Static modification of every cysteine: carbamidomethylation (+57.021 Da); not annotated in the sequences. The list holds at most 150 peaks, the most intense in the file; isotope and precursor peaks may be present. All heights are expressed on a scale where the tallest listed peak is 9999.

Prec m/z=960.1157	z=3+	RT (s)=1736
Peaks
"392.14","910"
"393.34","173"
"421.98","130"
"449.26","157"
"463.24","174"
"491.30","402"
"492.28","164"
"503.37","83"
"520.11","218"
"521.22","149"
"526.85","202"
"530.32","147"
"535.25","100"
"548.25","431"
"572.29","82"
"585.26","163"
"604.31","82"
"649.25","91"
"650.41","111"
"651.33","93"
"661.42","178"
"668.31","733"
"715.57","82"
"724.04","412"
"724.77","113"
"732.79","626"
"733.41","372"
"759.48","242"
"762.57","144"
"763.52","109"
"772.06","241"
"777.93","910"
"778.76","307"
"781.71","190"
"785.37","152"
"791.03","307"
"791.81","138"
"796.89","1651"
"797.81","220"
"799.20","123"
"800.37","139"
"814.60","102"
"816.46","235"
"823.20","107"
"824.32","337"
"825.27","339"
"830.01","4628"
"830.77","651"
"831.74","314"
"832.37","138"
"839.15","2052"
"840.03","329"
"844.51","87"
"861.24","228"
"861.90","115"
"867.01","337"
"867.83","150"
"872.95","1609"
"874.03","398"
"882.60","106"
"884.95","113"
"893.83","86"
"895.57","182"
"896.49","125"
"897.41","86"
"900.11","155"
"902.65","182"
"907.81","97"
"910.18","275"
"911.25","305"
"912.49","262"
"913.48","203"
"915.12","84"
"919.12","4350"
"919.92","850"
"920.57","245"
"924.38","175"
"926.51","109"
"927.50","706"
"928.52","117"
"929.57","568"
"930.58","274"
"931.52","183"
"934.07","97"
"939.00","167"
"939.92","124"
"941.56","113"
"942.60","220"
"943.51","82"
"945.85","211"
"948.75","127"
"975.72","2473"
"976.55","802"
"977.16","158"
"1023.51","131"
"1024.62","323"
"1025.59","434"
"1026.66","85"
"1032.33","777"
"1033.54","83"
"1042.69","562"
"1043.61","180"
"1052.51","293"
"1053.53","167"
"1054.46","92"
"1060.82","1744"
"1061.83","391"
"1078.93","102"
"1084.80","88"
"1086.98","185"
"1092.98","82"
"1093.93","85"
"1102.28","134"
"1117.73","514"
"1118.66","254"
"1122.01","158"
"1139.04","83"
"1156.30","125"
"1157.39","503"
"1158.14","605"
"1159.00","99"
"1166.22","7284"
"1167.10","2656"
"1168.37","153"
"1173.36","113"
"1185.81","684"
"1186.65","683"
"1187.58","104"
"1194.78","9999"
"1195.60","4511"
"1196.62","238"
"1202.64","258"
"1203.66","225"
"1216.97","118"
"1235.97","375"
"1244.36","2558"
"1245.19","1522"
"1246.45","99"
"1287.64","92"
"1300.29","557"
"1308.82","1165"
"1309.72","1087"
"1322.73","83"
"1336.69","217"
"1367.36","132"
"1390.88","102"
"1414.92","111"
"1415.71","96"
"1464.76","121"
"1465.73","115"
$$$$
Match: VYEVGPNGIICPDEPADRPVDHE(me)SAQ - 70% or VYEVGPNGIICPDEPADR(me)PVDHESAQ - 5%
Neutral mass: 2877.325 Da
Annotated peaks, assuming the first: 1052.51 is y9, 732.79 is y13(2+), 839.15 is y15(2+), 919.12 is y16(2+), 975.72 is y17(2+), 1060.82 is y19(2+), 1117.73 is y20(2+), 1166.22 is y21(2+), 777.93 is y21(3+), 1194.78 is y22(2+), 796.89 is y22(3+), 1244.36 is y23(2+), 830.01 is y23(3+), 1308.82 is y24(2+), 872.95 is y24(3+), 392.14 is b3, 491.30 is b4, 548.25 is b5, 759.48 is b7, 816.46 is b8, 929.57 is b9, 1042.69 is b10, 1202.64 is b11, 1024.62 is b10-18, 1025.59 is b10-17, 492.28 is b4 isotope, 930.58 is b9 isotope, 1026.66 is b10-17 isotope, 1043.61 is b10 isotope, 1053.53 is y9 isotope, 1203.66 is b11 isotope

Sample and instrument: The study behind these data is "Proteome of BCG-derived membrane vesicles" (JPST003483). The analysed material came from Mycobacterium tuberculosis variant bovis BCG. Recorded for this sample: strain: BCG; material: membrane vesicles; extract: SDS-PAGE in-gel tryptic digest. Protease used: trypsin. Tandem mass spectra were obtained on LTQ Orbitrap Velos Pro. Fragment masses are of low resolution, good to about 0.5 m/z.